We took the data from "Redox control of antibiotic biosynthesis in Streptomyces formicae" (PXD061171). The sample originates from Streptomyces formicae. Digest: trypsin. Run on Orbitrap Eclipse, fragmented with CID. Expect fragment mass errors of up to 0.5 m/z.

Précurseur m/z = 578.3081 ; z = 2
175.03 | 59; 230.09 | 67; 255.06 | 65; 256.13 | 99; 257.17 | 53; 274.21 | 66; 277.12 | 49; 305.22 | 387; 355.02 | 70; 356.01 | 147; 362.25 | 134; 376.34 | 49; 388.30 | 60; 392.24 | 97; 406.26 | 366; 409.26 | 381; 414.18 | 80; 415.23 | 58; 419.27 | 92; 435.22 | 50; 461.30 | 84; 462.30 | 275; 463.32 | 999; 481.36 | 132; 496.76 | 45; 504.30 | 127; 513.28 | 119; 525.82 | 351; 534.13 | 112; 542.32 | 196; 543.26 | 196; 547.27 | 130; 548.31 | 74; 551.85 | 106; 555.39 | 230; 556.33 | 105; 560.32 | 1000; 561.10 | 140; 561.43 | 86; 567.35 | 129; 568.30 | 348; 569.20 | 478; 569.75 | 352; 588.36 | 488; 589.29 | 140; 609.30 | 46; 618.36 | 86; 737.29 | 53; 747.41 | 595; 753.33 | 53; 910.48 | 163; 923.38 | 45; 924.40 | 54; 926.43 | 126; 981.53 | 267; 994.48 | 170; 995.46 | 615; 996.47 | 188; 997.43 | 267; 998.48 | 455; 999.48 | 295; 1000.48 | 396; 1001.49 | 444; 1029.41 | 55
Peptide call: [TMTpro]-NQAEYAR
Certainty: high, 98%
Competing matches: none
Theoretical neutral mass: 1154.6005 Da
Precursor mass error: +1.0 ppm
Matched intensity: 21%
Cleavages seen: 6 of 6
Species: Streptomyces formicae
Measured neutral mass: 1154.602 Da
Residues whose order the peaks leave open: none
Peaks accounted for:
175.03 | 59 "y(1)"; 230.09 | 67 "?"; 255.06 | 65 "?"; 256.13 | 99 "?"; 257.17 | 53 "?"; 274.21 | 66 "?"; 277.12 | 49 "?"; 305.22 | 387 "y(5)^2+"; 355.02 | 70 "?"; 356.01 | 147 "?"; 362.25 | 134 "?"; 376.34 | 49 "?"; 388.30 | 60 "?"; 392.24 | 97 "y(3)-NH3"; 406.26 | 366 "?"; 409.26 | 381 "y(3)"; 414.18 | 80 "?"; 415.23 | 58 "?"; 419.27 | 92 "b(1)"; 435.22 | 50 "?"; 461.30 | 84 "?"; 462.30 | 275 "?"; 463.32 | 999 "?"; 481.36 | 132 "?"; 496.76 | 45 "?"; 504.30 | 127 "?"; 513.28 | 119 "?"; 525.82 | 351 "?"; 534.13 | 112 "?"; 542.32 | 196 "?"; 543.26 | 196 "?"; 547.27 | 130 "b(2)"; 548.31 | 74 "?"; 551.85 | 106 "?"; 555.39 | 230 "?"; 556.33 | 105 "?"; 560.32 | 1000 "?"; 561.10 | 140 "?"; 561.43 | 86 "?"; 567.35 | 129 "?"; 568.30 | 348 "?"; 569.20 | 478 "precursor-H2O^2+"; 569.75 | 352 "?"; 588.36 | 488 "?"; 589.29 | 140 "?"; 609.30 | 46 "y(5)"; 618.36 | 86 "b(3)"; 737.29 | 53 "y(6)"; 747.41 | 595 "b(4)"; 753.33 | 53 "?"; 910.48 | 163 "b(5)"; 923.38 | 45 "?"; 924.40 | 54 "?"; 926.43 | 126 "?"; 981.53 | 267 "b(6)"; 994.48 | 170 "?"; 995.46 | 615 "?"; 996.47 | 188 "?"; 997.43 | 267 "?"; 998.48 | 455 "?"; 999.48 | 295 "?"; 1000.48 | 396 "?"; 1001.49 | 444 "?"; 1029.41 | 55 "?"